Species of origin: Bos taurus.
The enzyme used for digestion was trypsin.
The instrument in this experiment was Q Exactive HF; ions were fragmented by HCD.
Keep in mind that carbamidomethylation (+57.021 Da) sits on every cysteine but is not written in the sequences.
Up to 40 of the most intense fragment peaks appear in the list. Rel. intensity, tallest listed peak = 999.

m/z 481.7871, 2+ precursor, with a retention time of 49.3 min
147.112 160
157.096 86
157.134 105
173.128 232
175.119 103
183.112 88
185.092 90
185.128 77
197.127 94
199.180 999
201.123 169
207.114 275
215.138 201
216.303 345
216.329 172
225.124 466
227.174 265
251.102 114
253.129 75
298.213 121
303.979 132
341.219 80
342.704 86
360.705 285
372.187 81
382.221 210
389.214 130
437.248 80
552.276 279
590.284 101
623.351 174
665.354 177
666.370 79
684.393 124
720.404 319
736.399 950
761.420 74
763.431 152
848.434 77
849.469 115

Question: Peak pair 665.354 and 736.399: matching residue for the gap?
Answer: Gap of 71.045 observed, consistent with residue mass 71.037 for alanine (A).

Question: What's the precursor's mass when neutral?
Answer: 961.560 Da, calculated as (m/z − 1.00728) × 2.

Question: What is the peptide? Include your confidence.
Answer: LIALYNQK (0.99)

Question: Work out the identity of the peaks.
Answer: 199.18 (a2) | 736.40 (y6) | 552.28 (y4) | 227.17 (b2) | 665.35 (y5) | 147.11 (y1) | 389.21 (y3) | 298.21 (b3) | 849.47 (y7) | 157.13 (internal IA-CO) | 372.19 (y3-NH3) | 185.13 (internal IA)

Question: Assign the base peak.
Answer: Ion a2 is the peak at m/z 199.180: the first 2 residues (LI), charge 1+, minus CO.